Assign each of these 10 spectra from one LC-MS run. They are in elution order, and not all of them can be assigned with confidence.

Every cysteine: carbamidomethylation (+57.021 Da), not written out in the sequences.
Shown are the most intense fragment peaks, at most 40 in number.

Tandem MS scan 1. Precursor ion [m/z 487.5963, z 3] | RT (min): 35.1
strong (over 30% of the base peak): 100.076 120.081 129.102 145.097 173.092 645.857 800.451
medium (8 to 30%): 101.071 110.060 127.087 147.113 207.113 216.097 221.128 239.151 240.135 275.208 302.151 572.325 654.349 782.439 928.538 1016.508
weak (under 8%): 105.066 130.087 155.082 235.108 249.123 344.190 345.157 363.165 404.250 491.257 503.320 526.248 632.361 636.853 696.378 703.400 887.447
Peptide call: unidentified
Seems to contain ions of: ATFSQKPAEVEKK [z=3] - y1 (147.113) | b2 (173.092) | y2 (275.208) | y3 (404.250) | y4 (503.320) | y5 (632.361) | y6 (703.400) | y7 (800.451)

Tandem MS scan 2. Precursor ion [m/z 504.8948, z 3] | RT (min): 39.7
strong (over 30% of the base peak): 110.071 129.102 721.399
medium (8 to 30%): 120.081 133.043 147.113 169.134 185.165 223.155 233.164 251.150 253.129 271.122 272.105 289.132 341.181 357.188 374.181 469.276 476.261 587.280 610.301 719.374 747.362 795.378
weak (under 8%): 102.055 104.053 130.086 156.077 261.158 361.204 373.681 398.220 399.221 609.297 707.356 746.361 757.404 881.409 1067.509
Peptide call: RETEAMEEQAYR (confidence 0.55) or TSEAAEETLTDSMK (confidence 0.15)
Fragment annotation (best match): y6 (795.378) | b5 (587.280) | imm E (102.055) | imm M (104.053)

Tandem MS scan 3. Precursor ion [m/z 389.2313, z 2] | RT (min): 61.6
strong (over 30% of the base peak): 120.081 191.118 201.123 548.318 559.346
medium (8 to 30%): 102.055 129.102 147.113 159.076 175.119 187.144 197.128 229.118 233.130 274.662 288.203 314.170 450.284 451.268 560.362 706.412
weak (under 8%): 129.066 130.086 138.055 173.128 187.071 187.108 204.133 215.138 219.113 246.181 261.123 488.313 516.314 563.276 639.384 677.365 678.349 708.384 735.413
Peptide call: AFAELVK (confidence 0.90)
PTMs: none
Chemical formula: C37H60N8O10
Calculated mass: 776.4432 Da
Precursor mass error: +6.2 ppm
Bond coverage: 5 of 6
Fragment annotation: y1 (147.113) | y2 (246.181) | y4 (488.313) | y5 (559.346) | y6 (706.412) | b2 (219.113) | y1-H2O (129.102) | y1-NH3 (130.086) | a2 (191.118) | int AEL (314.170) | imm E (102.055) | imm F (120.081)

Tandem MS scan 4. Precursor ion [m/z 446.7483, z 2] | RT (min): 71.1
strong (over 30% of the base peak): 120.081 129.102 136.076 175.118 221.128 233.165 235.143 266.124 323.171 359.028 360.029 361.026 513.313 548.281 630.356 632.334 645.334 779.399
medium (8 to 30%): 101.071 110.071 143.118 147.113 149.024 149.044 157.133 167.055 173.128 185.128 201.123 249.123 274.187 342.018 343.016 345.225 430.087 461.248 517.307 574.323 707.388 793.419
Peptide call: VYGIDGLR (confidence 0.75) or LFDTAGLR (confidence 0.15)
Fragment annotation (best match): y1 (175.118) | y3 (345.225) | y6 (630.356) | y7 (793.419) | a2 (235.143) | imm Y (136.076)

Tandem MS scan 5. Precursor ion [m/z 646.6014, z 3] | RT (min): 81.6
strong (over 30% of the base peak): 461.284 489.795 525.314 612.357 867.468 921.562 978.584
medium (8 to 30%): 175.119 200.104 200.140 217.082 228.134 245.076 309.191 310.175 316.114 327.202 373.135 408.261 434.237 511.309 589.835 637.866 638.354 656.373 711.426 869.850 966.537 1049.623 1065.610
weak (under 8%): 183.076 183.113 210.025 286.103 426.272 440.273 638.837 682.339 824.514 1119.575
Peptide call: unidentified
Seems to contain ions of: QVVVPNPDIVGR [z=2] - y1 (175.119) | b2 (228.134) | b3 (327.202) | b4 (426.272) | y6 (656.373) | y8 (867.468) | y9 (966.537) | y10 (1065.610)

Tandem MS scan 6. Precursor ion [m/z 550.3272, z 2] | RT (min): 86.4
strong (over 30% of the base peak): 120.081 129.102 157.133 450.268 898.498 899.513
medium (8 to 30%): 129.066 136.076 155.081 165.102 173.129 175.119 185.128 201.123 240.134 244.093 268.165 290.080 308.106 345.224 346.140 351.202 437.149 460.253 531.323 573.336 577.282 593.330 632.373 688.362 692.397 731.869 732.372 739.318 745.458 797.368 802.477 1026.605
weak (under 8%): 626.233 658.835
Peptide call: SIPGLTGVISR (confidence 0.98)
PTMs: none
Chemical formula: C48H86N14O15
Calculated mass: 1098.6397 Da
Precursor mass error: +0.1 ppm
Bond coverage: 6 of 10
Fragment annotation: y1 (175.119) | y5 (531.323) | y6 (632.373) | y7 (745.458) | y8 (802.477) | y9++ (450.268) | b2 (201.123) | a2 (173.129) | int IPG (268.165)
Likely also present: AIFCEKPIDLDVAR [z=3] - b2 (185.128) | y3 (345.224) | y4 (460.253) | y5 (573.336) | y6 (688.362) | y8 (898.498)

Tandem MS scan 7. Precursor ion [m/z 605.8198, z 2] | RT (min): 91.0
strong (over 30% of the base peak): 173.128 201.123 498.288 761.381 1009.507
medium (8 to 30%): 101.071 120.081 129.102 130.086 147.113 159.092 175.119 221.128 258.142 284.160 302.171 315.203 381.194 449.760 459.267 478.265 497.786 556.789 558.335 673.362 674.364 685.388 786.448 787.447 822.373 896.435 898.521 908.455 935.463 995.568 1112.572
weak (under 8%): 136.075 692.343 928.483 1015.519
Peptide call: no reliable match

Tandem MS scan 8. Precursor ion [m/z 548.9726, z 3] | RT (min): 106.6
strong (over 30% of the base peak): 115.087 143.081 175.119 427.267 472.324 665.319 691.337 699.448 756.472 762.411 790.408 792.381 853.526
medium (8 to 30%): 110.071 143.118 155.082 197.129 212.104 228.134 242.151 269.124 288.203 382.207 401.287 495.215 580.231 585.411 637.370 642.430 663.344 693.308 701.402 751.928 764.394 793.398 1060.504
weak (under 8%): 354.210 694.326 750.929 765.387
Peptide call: unknown

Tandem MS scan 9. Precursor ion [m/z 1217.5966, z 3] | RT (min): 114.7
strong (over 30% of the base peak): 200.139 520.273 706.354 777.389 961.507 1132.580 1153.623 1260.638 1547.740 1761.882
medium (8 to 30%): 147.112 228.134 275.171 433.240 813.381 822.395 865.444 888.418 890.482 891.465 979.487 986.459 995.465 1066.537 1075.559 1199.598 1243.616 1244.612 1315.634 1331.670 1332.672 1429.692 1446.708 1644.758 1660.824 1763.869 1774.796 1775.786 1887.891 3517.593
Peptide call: none found
Seems to contain ions of: NISSGVAHVNSTFNNTMITITDAQGNAIAWSSAGAK [z=3] - y1 (147.112) | b2 (228.134) | y3 (275.171) | y5 (433.240) | y6 (520.273) | y7 (706.354) | y8 (777.389) | y10 (961.507) | y11 (1075.559) | y12 (1132.580) | y13 (1260.638) | y14 (1331.670) | y16 (1547.740) | y17 (1660.824) | y18 (1761.882) | b18 (1887.891)

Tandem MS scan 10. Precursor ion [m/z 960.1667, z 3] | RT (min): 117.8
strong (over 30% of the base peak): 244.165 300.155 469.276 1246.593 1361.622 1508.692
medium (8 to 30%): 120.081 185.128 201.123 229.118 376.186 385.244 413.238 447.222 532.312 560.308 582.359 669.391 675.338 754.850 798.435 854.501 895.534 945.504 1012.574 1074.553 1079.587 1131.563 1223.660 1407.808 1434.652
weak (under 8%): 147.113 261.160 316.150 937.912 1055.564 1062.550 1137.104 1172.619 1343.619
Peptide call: none found

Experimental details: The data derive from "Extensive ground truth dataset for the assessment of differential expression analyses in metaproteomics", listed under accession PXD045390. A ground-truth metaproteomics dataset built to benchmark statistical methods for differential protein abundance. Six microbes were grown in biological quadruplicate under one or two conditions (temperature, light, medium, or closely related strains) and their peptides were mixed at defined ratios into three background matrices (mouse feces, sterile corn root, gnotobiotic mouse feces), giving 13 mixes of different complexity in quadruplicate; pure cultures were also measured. Digestion enzyme: trypsin. Fragmentation was carried out by HCD, with Orbitrap Exploris 480 as the instrument.